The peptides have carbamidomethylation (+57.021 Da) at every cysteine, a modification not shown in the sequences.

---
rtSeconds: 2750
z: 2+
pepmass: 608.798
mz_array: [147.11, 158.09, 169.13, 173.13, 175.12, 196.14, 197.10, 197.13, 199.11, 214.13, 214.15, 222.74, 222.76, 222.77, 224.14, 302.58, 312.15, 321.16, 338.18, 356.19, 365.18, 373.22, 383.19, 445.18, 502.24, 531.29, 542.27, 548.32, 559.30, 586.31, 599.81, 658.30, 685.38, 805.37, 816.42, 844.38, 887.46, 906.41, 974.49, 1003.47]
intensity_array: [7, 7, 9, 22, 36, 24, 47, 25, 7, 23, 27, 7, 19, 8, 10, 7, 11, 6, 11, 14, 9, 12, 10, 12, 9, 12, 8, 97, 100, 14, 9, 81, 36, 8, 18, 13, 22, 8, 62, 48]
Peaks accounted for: 175.12 [y1 +R]; 373.22 [y3 +PT]; 559.30 [y4 +W]; 805.37 [y6 +MD]; 906.41 [y7 +T]; 1003.47 [y8 +P]; 502.24 [y8++]; 214.13 [b2 +GR]; 658.30 [b6]; 844.38 [b7 +W]; 158.09 [y1-NH3]; 356.19 [y3-NH3]; 542.27 [y4-NH3]; 197.10 [b2-NH3]; 199.11 [int(PT)]; 445.18 [int(PTMD)]
Top candidate: GRPTMDWPTR
Estimated probability: 99%
Close rivals: none
Molecular formula: C52H81N17O15S
Theoretical neutral mass: 1215.5819 Da
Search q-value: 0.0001
Likely also present: QLSAMHPIYR, charge 2, m/z 608.32; its peaks: 338.18 [y2]; 548.32 [y4]; 685.38 [y5]; 816.42 [y6]; 887.46 [y7]; 974.49 [y8]

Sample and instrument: Sample organism: Cajanus cajan. Protease for the digest: trypsin. Instrument used: Q Exactive HF.